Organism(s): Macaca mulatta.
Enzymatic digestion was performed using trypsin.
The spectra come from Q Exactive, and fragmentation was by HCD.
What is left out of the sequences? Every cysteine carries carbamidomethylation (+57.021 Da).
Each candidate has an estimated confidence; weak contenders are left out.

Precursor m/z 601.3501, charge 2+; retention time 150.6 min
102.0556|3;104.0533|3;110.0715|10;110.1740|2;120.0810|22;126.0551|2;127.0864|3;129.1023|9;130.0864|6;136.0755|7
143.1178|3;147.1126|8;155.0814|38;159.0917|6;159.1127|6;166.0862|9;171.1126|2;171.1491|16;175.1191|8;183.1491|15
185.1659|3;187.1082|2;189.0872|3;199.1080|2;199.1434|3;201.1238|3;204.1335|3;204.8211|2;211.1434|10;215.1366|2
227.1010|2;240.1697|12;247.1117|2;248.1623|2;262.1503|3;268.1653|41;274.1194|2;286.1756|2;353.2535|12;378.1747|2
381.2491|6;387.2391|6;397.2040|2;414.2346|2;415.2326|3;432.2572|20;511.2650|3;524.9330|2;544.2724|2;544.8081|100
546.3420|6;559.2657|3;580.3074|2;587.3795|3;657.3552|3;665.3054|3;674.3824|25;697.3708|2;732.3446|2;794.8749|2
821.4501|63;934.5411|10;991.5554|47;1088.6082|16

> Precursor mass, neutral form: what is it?
1200.686 Da, from (m/z − 1.00728) × 2.

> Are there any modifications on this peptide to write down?
No.

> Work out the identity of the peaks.
y1 175.12, y2 262.15, y4 432.26, y6 674.38, y7 821.45, y8 934.54, y9 991.56, y10 1088.61, y10++ 544.81, b2 211.14, b3 268.17, b4 381.25, b6 657.36, y4-NH3 415.23, a2 183.15, a3 240.17, a4 353.25, int PG-CO 127.09, int GI-CO 143.12, int PG 155.08, int GI 171.11, int IS 201.12, int PGIFE 544.27, immonium E 102.06, immonium F 120.08

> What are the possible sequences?
  IPGIFELGISR: 0.99

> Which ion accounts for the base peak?
m/z 544.8081 = y10++; the last 10 residues (PGIFELGISR), charge 2+.

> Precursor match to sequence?
That is an error of -0.8 ppm, since the calculated m/z is 601.3506.